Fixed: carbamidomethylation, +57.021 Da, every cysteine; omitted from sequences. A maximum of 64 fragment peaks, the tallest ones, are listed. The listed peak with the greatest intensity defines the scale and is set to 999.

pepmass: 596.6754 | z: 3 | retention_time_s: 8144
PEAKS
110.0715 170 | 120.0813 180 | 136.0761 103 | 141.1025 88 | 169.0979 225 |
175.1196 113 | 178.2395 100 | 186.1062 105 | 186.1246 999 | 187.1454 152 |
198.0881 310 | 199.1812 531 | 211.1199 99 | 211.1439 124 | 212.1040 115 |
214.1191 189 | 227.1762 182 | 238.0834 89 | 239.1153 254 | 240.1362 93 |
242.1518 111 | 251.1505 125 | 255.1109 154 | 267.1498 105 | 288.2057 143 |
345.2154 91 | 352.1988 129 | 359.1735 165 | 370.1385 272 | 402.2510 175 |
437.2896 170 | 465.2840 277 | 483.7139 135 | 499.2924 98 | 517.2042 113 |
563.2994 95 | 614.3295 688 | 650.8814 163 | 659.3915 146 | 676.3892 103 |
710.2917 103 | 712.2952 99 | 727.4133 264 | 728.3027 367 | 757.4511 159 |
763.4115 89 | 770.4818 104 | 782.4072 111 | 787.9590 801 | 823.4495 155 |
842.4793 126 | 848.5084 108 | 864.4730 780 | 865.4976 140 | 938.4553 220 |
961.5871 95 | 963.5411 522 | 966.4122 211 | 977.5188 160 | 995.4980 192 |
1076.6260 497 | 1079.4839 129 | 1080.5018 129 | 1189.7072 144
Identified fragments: imm(H) 110.0715 | y1 175.1196 | a2 186.1246 | int LL-28 199.1812 | int LP 211.1439 | b2 214.1191 | int LL 227.1762 | int IQ 242.1518 | int HL 251.1505 | y2 288.2057 | y3 402.2510 | y5 614.3295 | y11-17^2 650.8814 | y11^2 659.3915 | y6 727.4133 | y14^2 787.9590 | y7 864.4730 | y8 963.5411 | y9 1076.6260 | y10 1189.7072
Shortlist:
1) NVGSIQLLVHLPDNLR (almost certain)
Elemental formula: C79H134N24O23
Precursor error: -0.6 ppm
Share of listed intensity explained: 51%
Backbone bonds with an ion: 11 of 15
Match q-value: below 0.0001
Protein: Nematode Specific Peptide family (nsph-3.1, Q9XW38)
Organism: Caenorhabditis elegans
Order not fixed by the main ion series: N1-V2, G3-I5, P12-D13

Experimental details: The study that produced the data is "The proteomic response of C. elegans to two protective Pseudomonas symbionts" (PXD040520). Sample source (organism): Caenorhabditis elegans. The sample: material: whole body; genotype: wild type; treatment: Pseudomonas lurida MYb11; time: 12 h post L4 (young adult); medium: peptone-free medium plates. Protein cleavage by trypsin. The instrument in this experiment was Orbitrap Fusion Lumos; ions were fragmented by HCD.